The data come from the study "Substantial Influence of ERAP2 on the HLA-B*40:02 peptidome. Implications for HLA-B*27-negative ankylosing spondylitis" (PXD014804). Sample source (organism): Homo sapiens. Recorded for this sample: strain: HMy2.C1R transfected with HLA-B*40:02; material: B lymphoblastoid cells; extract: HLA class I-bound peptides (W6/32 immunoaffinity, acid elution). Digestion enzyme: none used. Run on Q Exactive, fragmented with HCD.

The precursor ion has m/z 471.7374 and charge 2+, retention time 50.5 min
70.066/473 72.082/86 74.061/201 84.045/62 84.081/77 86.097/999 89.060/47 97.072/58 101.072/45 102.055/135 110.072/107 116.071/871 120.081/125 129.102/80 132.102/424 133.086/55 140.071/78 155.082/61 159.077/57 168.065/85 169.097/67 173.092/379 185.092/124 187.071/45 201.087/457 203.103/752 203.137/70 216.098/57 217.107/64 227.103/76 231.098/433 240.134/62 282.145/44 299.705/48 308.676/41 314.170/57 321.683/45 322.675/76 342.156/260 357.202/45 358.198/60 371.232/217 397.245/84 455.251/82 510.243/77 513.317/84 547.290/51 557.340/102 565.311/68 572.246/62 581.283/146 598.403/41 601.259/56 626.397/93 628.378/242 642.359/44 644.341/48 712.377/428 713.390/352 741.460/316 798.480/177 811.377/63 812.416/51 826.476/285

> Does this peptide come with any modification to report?
No modifications to list.

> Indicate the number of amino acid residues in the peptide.
It has 9 residues.

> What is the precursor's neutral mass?
The m/z less the proton mass (1.00728), all multiplied by 2, is 941.460 Da.

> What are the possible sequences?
{"TEFGHPAAI": "99%"}

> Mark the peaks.
132.10 y1, 203.14 y2, 371.23 y4, 565.31 y6, 712.38 y7, 231.10 b2, 572.25 b5, 811.38 b8, 74.06 a1, 203.10 a2, 169.10 internal PA, 240.13 internal PAA, 342.16 internal FGH, 70.07 P immonium, 84.05 E-H2O immonium, 86.10 L/I immonium, 102.06 E immonium, 110.07 H immonium, 120.08 F immonium

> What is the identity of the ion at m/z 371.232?
Assignment for m/z 371.232: y4, i.e. the last 4 residues (PAAI), charge 1+.

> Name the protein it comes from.
WD repeat-containing protein WRAP73 (WRAP73, Q9P2S5), residues 259 to 267.

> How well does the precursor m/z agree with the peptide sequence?
The computed m/z is 471.7376; the error is therefore -0.5 ppm.

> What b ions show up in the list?
b2, b5 and b8.